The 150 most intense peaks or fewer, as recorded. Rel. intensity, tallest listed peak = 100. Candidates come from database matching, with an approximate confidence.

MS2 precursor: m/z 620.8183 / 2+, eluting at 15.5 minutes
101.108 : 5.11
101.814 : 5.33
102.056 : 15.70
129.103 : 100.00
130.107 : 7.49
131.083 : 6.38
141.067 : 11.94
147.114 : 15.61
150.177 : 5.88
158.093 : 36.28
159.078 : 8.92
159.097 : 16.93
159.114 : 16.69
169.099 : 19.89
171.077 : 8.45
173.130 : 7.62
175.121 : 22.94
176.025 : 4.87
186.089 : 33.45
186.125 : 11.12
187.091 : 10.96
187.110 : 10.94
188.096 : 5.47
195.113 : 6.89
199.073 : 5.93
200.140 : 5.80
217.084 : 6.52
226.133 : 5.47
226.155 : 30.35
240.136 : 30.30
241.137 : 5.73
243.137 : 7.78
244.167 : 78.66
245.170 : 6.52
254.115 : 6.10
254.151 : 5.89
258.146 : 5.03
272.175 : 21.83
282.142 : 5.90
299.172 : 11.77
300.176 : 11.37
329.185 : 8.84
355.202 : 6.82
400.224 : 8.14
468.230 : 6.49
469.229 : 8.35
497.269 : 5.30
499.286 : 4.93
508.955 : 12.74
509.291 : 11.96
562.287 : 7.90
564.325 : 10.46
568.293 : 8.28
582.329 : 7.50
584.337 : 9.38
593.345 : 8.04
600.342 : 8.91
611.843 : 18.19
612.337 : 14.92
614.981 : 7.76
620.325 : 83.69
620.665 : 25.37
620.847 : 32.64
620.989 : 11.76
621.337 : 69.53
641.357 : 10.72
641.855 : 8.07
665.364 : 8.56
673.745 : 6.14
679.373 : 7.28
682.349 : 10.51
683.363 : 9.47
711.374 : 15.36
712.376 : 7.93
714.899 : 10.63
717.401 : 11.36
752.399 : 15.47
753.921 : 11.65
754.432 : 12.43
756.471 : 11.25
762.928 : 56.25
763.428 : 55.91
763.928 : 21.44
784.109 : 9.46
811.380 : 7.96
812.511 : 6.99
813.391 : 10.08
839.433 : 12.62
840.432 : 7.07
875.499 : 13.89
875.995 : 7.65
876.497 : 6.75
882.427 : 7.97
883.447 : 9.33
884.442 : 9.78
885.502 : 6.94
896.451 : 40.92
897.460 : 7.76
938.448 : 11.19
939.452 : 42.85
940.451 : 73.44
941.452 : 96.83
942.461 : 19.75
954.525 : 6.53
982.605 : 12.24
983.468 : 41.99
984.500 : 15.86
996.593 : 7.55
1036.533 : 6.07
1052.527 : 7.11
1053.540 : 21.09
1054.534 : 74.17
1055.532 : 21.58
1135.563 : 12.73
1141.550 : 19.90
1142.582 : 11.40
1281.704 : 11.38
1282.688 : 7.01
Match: VSASGSSTEFIR, firm
Elemental formula: C52H85N15O20 | Monoisotopic mass: 1239.6095 Da | Error: +10.1 ppm | Cleavages seen: 9 of 11 | From protein: NAD dependent epimerase/dehydratase family (DEACI_0039, A0A8S0Y0F4) | Location: 271-282 | Protein's organism: Acididesulfobacillus acetoxydans | Neutral mass: 1239.622 Da
Peak labels: 1054.534 y(10), 983.468 y(9), 896.451 y(8), 158.093 y(1)-NH3, 240.136 b(3)-H2O, 175.121 y(1), 1055.532 y(10) isotope, 1141.550 y(11), 169.099 b(2)-H2O, 159.114 a(2), 102.056 imm. E, 752.399 y(6), 839.433 y(7), 187.110 b(2), 564.325 y(4), 665.364 y(5), 562.287 y(11)-H2O^2, 897.460 y(8) isotope, 840.432 y(7) isotope, 1036.533 y(10)-H2O, 241.137 b(3)-H2O isotope, 258.146 b(3)

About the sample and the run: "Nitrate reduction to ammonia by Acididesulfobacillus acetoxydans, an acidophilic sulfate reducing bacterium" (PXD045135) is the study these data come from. This sample is of Acididesulfobacillus acetoxydans origin. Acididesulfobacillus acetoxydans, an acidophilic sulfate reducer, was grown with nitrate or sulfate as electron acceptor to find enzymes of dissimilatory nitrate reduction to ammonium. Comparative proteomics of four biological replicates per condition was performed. Sample details: strain: DSM 29876; material: cells; medium: anoxic basal medium with glycerol and yeast extract; time: mid-exponential phase; treatment: sulfate as electron acceptor (20 mM sulfate). Digestion of the proteins employed trypsin. Mass spectrometer Orbitrap Exploris 480, fragmentation HCD.